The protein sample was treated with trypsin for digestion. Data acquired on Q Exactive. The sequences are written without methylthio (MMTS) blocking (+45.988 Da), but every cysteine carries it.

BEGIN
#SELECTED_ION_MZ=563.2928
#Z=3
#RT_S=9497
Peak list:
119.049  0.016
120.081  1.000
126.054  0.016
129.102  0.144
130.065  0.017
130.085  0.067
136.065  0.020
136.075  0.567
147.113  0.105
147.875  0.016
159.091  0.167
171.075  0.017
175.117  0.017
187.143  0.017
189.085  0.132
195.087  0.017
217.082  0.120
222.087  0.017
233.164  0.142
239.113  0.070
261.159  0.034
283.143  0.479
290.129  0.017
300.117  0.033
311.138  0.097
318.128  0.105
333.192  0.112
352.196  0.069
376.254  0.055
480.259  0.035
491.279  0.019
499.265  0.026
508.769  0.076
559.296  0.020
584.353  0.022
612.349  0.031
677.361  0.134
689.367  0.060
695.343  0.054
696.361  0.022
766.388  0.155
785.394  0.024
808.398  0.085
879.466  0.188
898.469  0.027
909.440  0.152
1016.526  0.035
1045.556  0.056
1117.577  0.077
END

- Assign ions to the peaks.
  147.113: y1, 333.192: y2, 480.259: y3, 695.343: y5, 766.388: y6, 879.466: y7, 1016.526: y8, 508.769: y8^2+, 1117.577: y9, 559.296: y9^2+, 689.367: y11^2+, 311.138: b2, 129.102: y1-H2O, 130.085: y1-NH3, 283.143: a2, 233.164: internal-FI-CO, 239.113: internal-TH, 261.159: internal-FI, 352.196: internal-ITH, 499.265: internal-FITH, 120.081: immonium F, 136.075: immonium Y, 159.091: immonium W

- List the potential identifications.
  FYFITHLASQFWK
Est. probability: 99%

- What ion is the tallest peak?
  That peak, m/z 120.081, is immonium F: the immonium ion of phenylalanine.

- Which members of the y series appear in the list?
  y1, y2, y3, y5, y6, y7, y8, y9 and y11.

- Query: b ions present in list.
  b2.